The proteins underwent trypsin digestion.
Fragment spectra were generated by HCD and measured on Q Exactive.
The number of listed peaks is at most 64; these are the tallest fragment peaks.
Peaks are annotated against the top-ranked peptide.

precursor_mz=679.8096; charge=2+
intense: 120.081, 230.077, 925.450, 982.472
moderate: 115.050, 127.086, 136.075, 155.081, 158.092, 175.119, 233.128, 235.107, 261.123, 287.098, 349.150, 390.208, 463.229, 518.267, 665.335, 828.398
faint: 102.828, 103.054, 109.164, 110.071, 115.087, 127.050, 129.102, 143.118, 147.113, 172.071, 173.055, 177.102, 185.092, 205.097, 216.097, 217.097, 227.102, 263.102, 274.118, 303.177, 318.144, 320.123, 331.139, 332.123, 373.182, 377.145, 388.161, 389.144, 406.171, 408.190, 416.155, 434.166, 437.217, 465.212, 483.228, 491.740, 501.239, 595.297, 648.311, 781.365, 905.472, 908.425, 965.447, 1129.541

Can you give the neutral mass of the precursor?
From (m/z − 1.00728) × 2 we get 1357.605 Da.

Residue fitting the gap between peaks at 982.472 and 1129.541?
With a residue mass of 147.068, phenylalanine (F) matches the gap of 147.069.

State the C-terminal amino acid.
R = arginine.

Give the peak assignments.
175.119  y1
303.177  y2
390.208  y3
518.267  y4
665.335  y5
828.398  y6
925.450  y7
463.229  y7++
982.472  y8
491.740  y8++
1129.541  y9
115.050  b2
230.077  b3
377.145  b4
434.166  b5
158.092  y1-NH3
373.182  y3-NH3
501.239  y4-NH3
648.311  y5-NH3
908.425  y7-NH3
965.447  y8-NH3
483.228  y8-NH3++
416.155  b5-H2O
349.150  a4
406.171  a5
127.086  internal-GP-CO
155.081  internal-GP
173.055  internal-GN(deam)
177.102  internal-FG-CO
205.097  internal-FG
216.097  internal-QS
233.128  internal-PY-CO
235.107  internal-N(deam)F-CO
261.123  internal-PY
263.102  internal-N(deam)F
318.144  internal-GPY
320.123  internal-GN(deam)F
408.190  internal-PYF
465.212  internal-FGPY
120.081  Imm-F
136.075  Imm-Y

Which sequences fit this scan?
GGN(deam)FGPYFQSQR (99%)

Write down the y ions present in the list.
y1, y2, y3, y4, y5, y6, y7, y8 and y9.